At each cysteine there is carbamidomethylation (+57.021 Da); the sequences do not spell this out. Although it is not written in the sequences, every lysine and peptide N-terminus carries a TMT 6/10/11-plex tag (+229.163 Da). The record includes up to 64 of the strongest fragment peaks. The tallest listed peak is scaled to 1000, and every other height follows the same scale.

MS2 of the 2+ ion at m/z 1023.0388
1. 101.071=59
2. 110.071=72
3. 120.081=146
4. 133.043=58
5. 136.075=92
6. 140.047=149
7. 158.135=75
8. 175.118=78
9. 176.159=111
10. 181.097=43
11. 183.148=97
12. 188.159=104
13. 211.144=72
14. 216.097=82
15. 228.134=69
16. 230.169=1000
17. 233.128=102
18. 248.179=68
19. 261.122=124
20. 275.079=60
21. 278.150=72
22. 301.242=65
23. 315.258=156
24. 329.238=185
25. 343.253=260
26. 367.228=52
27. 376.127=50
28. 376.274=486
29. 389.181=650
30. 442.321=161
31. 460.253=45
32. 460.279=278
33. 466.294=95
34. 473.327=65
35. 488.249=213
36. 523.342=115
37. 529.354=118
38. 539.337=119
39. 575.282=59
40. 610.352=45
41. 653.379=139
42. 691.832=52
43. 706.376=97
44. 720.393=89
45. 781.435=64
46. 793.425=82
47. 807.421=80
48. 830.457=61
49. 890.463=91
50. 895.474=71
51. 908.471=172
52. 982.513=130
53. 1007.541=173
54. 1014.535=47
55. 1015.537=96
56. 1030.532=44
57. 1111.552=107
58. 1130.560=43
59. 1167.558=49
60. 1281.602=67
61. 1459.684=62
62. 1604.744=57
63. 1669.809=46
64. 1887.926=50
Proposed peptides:
1. IVSWAEN(deam)GQGSYFK, 99%
Calculated mass: 2044.0671 Da | Precursor mass error: -2.0 ppm | Cleavages seen: 8 of 13 | Protein's organism: Nematostella vectensis
Assigned peaks: tag ion (230.17); y_1 (376.27); b_1 (343.25); b_2 (442.32); a_1 (315.26); imm F (120.08); b_3 (529.35); y_2 (523.34); y_7 (1015.54); imm Y (136.08); y_5 (830.46); imm Q (101.07); b_13 (1669.81); b_7 (1030.53); y_8 (1130.56)

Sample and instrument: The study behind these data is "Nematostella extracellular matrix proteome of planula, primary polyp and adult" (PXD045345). The sample was prepared from Nematostella vectensis. Conditions of this sample: material: decellularized mesoglea (extracellular matrix). The peptides come from proteins digested with trypsin. Measured on Q Exactive.